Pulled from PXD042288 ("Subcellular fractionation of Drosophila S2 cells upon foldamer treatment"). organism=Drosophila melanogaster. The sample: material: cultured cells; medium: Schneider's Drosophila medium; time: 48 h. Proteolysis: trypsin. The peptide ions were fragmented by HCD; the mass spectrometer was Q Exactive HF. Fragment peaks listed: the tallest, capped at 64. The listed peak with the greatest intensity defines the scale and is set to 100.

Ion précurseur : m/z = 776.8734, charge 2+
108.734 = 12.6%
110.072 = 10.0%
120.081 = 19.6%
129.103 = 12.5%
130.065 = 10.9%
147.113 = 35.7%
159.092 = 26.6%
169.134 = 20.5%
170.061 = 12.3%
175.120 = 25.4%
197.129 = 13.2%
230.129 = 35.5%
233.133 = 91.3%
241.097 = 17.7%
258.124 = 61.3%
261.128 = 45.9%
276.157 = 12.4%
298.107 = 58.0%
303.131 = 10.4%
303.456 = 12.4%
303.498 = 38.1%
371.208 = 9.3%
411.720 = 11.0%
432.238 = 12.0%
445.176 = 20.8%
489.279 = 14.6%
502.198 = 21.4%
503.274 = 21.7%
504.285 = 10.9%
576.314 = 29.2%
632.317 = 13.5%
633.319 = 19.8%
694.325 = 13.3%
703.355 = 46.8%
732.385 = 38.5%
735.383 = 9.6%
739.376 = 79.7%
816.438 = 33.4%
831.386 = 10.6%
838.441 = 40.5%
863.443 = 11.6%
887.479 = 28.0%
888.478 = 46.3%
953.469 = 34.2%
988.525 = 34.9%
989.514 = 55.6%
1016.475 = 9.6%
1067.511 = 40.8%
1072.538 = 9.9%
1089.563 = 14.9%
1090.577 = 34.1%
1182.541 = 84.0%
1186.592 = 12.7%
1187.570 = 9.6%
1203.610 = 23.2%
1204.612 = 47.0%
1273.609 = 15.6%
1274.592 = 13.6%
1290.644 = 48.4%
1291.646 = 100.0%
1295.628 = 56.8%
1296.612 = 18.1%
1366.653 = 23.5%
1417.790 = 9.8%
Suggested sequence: WAIDNDVYSSNIR (99%)
PTMs: none | Precursor mass error: +0.3 ppm | Matched intensity: 31% | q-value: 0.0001 | Observed mass: 1551.732 Da
Peak assignments: 1182.541: y(10) | 739.376: y(6) | 258.124: b(2) | 1295.628: y(11) | 1067.511: y(9) | 838.441: y(7) | 230.129: a(2) | 953.469: y(8) | 576.314: y(5) | 159.092: W immonium | 175.120: y(1) | 1366.653: y(12) | 489.279: y(4) | 371.208: b(3)